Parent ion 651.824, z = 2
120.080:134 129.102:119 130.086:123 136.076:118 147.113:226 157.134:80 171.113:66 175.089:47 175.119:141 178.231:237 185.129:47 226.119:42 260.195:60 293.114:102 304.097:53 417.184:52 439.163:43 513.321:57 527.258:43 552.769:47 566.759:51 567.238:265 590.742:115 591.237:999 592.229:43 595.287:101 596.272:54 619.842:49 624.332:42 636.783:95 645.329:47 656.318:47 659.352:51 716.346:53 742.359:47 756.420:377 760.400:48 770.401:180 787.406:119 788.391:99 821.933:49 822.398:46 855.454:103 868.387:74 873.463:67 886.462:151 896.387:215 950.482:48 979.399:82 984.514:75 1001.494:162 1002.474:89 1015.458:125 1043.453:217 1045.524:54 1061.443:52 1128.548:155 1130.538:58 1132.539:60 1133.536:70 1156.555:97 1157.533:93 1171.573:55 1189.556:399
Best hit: IGMDVAASEFLK with a sodium ion in place of a proton (+21.982 Da); the site is not settled - 90%
Measured neutral mass: 1301.633 Da
Peak annotations: 147.113: y_1; 260.195: y_2; 645.329: y_5; 716.346: y_6; 787.406: y_7; 886.462: y_8; 1001.494: y_9; 1132.539: y_10; 566.759: y_10^2+; 1189.556: y_11; 595.287: y_11^2+; 171.113: b_2; 417.184: b_4; 896.387: b_9; 1043.453: b_10; 129.102: y_1-18; 130.086: y_1-17; 868.387: a_9; 1015.458: a_10; 304.097: internal GMD; 120.080: imm. F; 1133.536: y_10 13C

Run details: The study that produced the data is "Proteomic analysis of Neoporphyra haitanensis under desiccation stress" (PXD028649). Taxon: Pyropia haitanensis. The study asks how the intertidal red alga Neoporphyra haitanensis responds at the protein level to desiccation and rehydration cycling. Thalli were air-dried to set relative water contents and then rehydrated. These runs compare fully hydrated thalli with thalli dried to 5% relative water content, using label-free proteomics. Experimental condition: material: thalli; treatment: desiccation to 5% relative water content. The proteins were cleaved with trypsin. Run on Orbitrap Fusion Lumos, fragmented with HCD.